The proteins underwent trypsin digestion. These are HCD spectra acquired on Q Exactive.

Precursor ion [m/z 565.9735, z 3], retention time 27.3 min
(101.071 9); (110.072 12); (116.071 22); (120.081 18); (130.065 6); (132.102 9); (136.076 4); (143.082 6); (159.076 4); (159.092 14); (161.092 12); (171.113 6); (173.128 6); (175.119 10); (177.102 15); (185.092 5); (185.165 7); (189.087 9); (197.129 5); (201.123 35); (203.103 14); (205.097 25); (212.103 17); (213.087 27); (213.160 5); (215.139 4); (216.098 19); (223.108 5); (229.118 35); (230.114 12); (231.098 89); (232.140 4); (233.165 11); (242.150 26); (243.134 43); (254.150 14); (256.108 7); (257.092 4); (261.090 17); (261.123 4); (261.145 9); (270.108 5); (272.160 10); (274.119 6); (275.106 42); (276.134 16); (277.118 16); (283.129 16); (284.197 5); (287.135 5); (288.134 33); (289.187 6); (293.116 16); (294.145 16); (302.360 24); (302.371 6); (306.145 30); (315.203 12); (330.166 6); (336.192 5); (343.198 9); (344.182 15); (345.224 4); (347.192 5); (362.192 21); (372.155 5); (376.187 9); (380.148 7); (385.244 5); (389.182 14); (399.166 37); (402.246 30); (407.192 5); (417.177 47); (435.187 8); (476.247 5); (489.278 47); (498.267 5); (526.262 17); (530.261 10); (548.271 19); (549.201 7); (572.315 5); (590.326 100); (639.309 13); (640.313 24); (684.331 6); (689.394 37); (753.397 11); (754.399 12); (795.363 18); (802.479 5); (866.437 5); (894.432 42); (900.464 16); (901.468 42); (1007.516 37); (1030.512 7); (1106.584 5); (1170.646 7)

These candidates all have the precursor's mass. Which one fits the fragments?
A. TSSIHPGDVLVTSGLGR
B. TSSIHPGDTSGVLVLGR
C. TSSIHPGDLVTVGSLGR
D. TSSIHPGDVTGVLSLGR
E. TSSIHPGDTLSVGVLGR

The answer is A.

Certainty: very strong, 99%
Annotation:
590.326 → y6+
489.278 → y5+
894.432 → b9+
689.394 → y7+
1007.516 → b10+
402.246 → y4+
795.363 → b8+
526.262 → b5+
389.182 → b8-H2O++
161.092 → a2+
110.072 → imm(H)
175.119 → y1+
189.087 → b2+
1170.646 → y12+
336.192 → y7-H2O++
270.108 → int. PGD
498.267 → a5+
1106.584 → b11+
802.479 → y8+
572.315 → y6-H2O+
866.437 → a9+
345.224 → y3+
232.140 → y2+